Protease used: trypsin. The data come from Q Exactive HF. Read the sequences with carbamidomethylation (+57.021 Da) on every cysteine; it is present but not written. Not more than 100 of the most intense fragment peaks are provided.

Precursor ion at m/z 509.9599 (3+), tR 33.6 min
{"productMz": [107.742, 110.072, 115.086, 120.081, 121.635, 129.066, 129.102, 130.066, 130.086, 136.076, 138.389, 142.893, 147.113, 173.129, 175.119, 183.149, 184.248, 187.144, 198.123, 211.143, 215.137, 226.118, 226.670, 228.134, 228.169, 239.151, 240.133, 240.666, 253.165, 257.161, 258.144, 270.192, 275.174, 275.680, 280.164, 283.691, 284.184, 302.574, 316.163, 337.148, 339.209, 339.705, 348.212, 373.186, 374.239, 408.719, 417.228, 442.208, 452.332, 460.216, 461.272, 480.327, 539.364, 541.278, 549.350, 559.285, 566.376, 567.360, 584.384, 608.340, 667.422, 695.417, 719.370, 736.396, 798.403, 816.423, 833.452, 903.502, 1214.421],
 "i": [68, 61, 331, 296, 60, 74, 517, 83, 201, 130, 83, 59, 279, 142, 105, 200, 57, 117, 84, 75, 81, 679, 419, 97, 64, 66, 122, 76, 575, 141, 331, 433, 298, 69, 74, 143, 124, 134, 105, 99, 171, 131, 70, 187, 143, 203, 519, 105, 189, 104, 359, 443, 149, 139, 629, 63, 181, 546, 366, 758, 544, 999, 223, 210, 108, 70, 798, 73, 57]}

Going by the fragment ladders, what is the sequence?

Given a precursor m/z of 509.9599 and a charge of 3+, the neutral mass equals 1526.858 Da.

y ladder as read from the C-terminus, with water plus a proton (19.018) as the base:
y1 147.113: +128.095 = K
y2 275.174: +128.061 = Q
y3 374.239: +99.065 = V
y4 461.272: +87.033 = S
y5 608.340: +147.068 = F
y6 736.396: +128.056 = Q
y7 833.452: +97.056 = P
What remains between the final y ion and the whole peptide (MH+)? 694.41 = a stretch that the mass alone does not identify

For the b series, read from the N-terminus and start from a proton (1.007):
b2 270.192: +269.185 = a gap that may be L/I + R (this step gives no order)
b4 480.327: +210.135 = a gap that may be L/I + P (this step gives no order)
b5 567.360: +87.033 = S
b6 695.417: +128.057 = Q

Combined: {269.185}{210.135}SQPQFSVQK. These steps give only the mass of each gap.

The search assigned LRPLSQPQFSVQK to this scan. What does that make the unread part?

269.185 = LR (calculated 269.185)
210.135 = PL (calculated 210.137)
Calculated mass 1526.857 Da; observed 1526.858 Da.

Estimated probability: 99%
Fragment matches: 120.081 immonium F, 129.102 y1-H2O, 130.086 y1-NH3, 147.113 y1, 175.119 b3-H2O(2+), 183.149 int PL-CO, 198.123 int QP-CO, 211.143 int PL, 226.118 int QP, 228.134 int VQ, 240.666 b4(2+), 253.165 b2-NH3, 257.161 y2-H2O, 258.144 y2-NH3, 270.192 b2, 275.174 y2, 284.184 b5(2+), 339.209 b6-H2O(2+), 339.705 b6-NH3(2+), 348.212 b6(2+), 373.186 int PQF, 374.239 y3, 408.719 y7-NH3(2+), 417.228 y7(2+), 452.332 a4, 460.216 int PQFS, 461.272 y4, 480.327 b4, 539.364 a5, 549.350 b5-H2O, 559.285 int PQFSV, 567.360 b5, 608.340 y5, 667.422 a6, 695.417 b6, 719.370 y6-NH3, 736.396 y6, 816.423 y7-NH3, 833.452 y7, 903.502 b8-NH3